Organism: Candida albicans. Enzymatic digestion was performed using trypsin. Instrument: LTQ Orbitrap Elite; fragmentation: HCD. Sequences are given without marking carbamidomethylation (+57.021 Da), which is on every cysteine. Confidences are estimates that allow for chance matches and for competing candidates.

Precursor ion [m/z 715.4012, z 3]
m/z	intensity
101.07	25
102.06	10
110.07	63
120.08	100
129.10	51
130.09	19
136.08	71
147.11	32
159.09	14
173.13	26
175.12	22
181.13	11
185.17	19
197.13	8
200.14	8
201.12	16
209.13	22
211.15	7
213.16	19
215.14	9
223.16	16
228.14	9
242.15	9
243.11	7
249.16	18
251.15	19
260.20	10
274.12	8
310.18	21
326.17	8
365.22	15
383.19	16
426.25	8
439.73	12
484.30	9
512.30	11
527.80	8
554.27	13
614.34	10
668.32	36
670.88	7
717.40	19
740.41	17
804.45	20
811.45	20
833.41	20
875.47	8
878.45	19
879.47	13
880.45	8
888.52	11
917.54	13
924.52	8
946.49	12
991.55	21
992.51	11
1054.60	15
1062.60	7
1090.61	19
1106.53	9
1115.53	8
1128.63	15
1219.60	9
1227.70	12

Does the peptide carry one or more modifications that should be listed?
No modification to report.

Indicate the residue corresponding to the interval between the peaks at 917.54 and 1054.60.
The step is 137.06; histidine (H) has residue mass 137.06 and matches it.

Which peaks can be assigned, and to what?
101.07 is imm. Q; 102.06 is imm. E; 110.07 is imm. H; 129.10 is y1-H2O; 130.09 is y1-NH3; 147.11 is y1; 260.20 is y2; 383.19 is b7++; 439.73 is b8++; 527.80 is y9++; 554.27 is b5; 614.34 is b11++; 668.32 is b6; 670.88 is b12++; 804.45 is y7; 878.45 is b8; 917.54 is y8; 991.55 is b9; 1054.60 is y9; 1090.61 is b10

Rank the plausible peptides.
NRPADNPLIVHISSIEQLK (prob. 0.99)

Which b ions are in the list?
b5, b6, b7, b8, b9, b10, b11 and b12.